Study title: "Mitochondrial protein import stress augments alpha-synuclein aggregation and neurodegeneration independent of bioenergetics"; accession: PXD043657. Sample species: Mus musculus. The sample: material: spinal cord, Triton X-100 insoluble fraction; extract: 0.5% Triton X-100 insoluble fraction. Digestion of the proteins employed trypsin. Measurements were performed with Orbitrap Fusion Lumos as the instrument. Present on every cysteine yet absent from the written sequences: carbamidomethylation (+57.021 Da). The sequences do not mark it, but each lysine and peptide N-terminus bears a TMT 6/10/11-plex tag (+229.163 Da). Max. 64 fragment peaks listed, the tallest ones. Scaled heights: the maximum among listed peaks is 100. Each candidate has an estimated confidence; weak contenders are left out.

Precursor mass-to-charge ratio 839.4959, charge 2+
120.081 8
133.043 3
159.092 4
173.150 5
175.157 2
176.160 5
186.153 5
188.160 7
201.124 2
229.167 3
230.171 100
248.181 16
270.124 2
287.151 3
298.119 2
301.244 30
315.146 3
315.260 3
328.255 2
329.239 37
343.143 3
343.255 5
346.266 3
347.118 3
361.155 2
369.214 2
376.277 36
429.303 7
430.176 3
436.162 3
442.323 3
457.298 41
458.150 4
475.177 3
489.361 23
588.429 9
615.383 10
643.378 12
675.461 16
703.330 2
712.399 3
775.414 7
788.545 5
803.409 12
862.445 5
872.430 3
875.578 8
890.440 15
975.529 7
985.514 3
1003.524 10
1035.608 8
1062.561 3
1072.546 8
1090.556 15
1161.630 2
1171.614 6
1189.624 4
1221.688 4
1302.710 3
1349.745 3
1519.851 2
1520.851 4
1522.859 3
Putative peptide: VQWCSLSVIK
Confidence: 0.99
Modifications: only the fixed ones; Formula: C71[13C]8H130N16[15N]2O19S; Calculated monoisotopic mass: 1676.9689 Da; Mass error: +4.9 ppm; Explained intensity: 83%; Backbone bonds with an ion: 9 of 9; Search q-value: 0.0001
Identified fragments: cleaved tag = 230.171, b(2) = 457.298, b(1) = 329.239, y(1) = 376.277, a(1) = 301.244, y(2) = 489.361, y(4) = 675.461, b(5) = 890.440, b(7) = 1090.556, b(4) = 803.409, b(3) = 643.378, a(3) = 615.383, b(6) = 1003.524, y(3) = 588.429, y(7) = 1035.608, b(7)-H2O = 1072.546, y(6) = 875.578, a(4) = 775.414, a(2) = 429.303, a(6) = 975.529, b(8)-H2O = 1171.614, y(5) = 788.545, a(5) = 862.445, y(8) = 1221.688, b(8) = 1189.624, immonium W = 159.092, a(7) = 1062.561, internal QW = 315.146, internal QW-CO = 287.151, b(5)-H2O = 872.430, b(9) = 1302.710, immonium C(cam) = 133.043, b(6)-H2O = 985.514, y(9) = 1349.745, internal CSL-H2O = 343.143, internal WC = 347.118, internal QWC = 475.177, a(8) = 1161.630, internal SL = 201.124, internal CSL = 361.155